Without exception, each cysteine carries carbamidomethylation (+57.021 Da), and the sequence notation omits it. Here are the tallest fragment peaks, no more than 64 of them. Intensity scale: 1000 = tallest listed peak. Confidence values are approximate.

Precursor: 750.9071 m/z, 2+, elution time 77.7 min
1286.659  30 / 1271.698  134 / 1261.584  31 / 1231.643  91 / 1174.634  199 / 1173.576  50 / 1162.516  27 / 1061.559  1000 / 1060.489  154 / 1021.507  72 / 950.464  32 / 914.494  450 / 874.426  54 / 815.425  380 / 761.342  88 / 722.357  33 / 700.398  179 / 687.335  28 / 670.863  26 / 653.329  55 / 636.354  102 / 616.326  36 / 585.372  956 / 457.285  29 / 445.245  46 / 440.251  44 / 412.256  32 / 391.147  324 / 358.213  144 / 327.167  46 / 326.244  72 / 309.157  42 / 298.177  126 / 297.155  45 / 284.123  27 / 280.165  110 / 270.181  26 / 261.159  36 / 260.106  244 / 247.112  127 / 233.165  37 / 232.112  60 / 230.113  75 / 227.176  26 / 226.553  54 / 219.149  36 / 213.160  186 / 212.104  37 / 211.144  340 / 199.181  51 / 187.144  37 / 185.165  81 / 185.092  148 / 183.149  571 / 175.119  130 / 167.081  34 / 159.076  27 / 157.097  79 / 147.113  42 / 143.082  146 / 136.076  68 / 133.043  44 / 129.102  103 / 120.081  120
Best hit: AASPIFVDDPSLIR (firm, 99%)
Modified residues: none | Theoretical neutral mass: 1499.7984 Da | Precursor error: +0.8 ppm | Matched intensity: 69% | Bond coverage: 9 of 13 | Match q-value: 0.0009 | Neutral mass: 1499.800 Da
Marked peaks: y1 (175.119), y5 (585.372), y6 (700.398), y7 (815.425), y8 (914.494), y9 (1061.559), y11 (1271.698), y11(2+) (636.354), b2 (143.082), b3 (230.113), b4 (327.167), b5 (440.251), y12-H2O(2+) (670.863), b3-H2O (212.104), b4-H2O (309.157), a5 (412.256), internal SP-CO (157.097), internal AS (159.076), internal SP-H2O (167.081), internal PI-CO (183.149), internal SP (185.092), internal LI-CO (199.181), internal PI (211.144), internal LI (227.176), internal IF-CO (233.165), internal IF (261.159), internal SPI-H2O (280.165), internal SPI (298.177), internal PIF (358.213), internal SPIF (445.245), internal PIFVDD (687.335), imm F (120.081)

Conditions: The specimen is from Fervidobacterium pennivorans DSM 9078. Conditions of this sample: strain: DSM 9078; genome: CP003260. Digestion enzyme: trypsin. Spectra were acquired on Orbitrap Exploris 480.